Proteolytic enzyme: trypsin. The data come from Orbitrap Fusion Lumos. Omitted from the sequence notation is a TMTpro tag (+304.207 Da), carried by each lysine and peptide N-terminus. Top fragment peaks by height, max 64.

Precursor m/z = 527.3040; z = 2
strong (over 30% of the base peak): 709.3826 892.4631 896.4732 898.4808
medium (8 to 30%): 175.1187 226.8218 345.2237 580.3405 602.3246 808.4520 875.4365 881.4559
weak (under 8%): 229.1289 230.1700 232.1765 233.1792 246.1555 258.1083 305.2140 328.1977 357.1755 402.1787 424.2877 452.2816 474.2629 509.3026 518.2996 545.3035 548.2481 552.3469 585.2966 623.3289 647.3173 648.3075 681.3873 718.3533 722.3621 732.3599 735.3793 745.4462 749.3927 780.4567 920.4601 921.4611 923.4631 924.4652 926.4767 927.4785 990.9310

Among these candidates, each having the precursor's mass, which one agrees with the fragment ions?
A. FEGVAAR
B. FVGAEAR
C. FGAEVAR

Candidate C, FGAEVAR.

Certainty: firm, 99%
Fragment assignments:
* 709.3826 = b4
* 175.1187 = y1
* 345.2237 = y3
* 808.4520 = b5
* 580.3405 = b3
* 602.3246 = y6
* 452.2816 = b1
* 229.1289 = y2-NH3
* 509.3026 = b2
* 681.3873 = a4
* 246.1555 = y2
* 780.4567 = a5
* 424.2877 = a1
* 305.2140 = tag ion
* 258.1083 = GAE internal
* 518.2996 = precursor-H2O²⁺
* 357.1755 = GAEV internal
* 328.1977 = y3-NH3
* 552.3469 = a3
* 545.3035 = y5
* 585.2966 = y6-NH3
* 474.2629 = y4